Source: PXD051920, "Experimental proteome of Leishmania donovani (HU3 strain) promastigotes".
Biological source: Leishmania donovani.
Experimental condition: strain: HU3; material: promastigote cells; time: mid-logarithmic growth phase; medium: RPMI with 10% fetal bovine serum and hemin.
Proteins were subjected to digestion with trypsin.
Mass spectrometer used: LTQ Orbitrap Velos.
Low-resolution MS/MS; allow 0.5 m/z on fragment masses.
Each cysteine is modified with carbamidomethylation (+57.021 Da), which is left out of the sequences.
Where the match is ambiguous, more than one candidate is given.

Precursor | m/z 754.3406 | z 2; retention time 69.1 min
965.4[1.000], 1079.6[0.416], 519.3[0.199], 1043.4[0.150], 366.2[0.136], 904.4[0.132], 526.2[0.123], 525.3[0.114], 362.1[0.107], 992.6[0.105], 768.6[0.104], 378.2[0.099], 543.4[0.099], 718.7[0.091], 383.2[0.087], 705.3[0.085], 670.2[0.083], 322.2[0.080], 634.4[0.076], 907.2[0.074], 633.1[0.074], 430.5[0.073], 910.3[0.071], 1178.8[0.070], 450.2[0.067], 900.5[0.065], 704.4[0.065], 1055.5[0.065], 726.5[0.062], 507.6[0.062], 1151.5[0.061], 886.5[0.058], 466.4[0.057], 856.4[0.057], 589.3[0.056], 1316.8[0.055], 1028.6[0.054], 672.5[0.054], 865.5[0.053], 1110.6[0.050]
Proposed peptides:
#1 EEAVNPYADAASDR (strong)
Formula: C62H94N18O26
Calculated mass: 1506.6587 Da
Precursor error: +5.3 ppm
Share of listed intensity explained: 47%
Cleavages seen: 5 of 13
Observed mass: 1506.667 Da
Order not fixed by the main ion series: E1-V4, P6-Y7, A10-R14
Interpreted peaks:
519.3 → y5
525.3 → b5-H2O
526.2 → b5-NH3
543.4 → b5
634.4 → y6
705.3 → y7
856.4 → b8-H2O
965.4 → y9
1079.6 → y10